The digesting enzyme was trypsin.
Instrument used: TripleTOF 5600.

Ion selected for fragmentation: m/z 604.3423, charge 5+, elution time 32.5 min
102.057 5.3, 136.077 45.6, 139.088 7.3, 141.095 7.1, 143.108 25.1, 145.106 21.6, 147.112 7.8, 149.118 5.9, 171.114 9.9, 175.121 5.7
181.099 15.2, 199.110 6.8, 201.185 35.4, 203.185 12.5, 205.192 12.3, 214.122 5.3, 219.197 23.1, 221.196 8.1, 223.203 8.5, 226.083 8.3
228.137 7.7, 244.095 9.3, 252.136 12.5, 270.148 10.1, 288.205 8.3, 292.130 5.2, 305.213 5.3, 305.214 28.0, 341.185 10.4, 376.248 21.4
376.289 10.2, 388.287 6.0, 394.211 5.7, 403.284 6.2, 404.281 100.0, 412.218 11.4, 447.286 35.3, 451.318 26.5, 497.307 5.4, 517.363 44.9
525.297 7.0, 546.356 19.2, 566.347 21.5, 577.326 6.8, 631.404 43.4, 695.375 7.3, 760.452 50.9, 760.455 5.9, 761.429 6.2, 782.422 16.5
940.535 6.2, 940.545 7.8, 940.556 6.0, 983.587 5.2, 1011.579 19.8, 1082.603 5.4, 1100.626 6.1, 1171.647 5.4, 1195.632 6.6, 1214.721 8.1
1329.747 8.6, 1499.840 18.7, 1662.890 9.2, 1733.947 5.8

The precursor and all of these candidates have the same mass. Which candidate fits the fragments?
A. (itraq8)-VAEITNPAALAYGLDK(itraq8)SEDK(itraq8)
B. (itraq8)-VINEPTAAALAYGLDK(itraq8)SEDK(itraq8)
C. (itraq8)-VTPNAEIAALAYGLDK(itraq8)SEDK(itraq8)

B, sequence (itraq8)-VINEPTAAALAYGLDK(itraq8)SEDK(itraq8). Matches among the b and y ions: 12 for A, 15 for B and 12 for C.

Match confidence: 0.99
Fragment assignments: 451.318 y1 | 566.347 y2 | 695.375 y3 | 782.422 y4 | 1214.721 y5 | 1329.747 y6 | 1499.840 y8 | 1662.890 y9 | 1733.947 y10 | 404.281 b1 | 517.363 b2 | 631.404 b3 | 760.452 b4 | 1100.626 b8 | 1171.647 b9 | 940.545 b6-H2O | 1011.579 b7-H2O | 1082.603 b8-H2O | 376.289 a1 | 171.114 internal-GL | 226.083 internal-NE-H2O | 244.095 internal-NE | 292.130 internal-AYG | 341.185 internal-PTAA | 412.218 internal-PTAAA | 136.077 imm. Y | 305.213 tag ion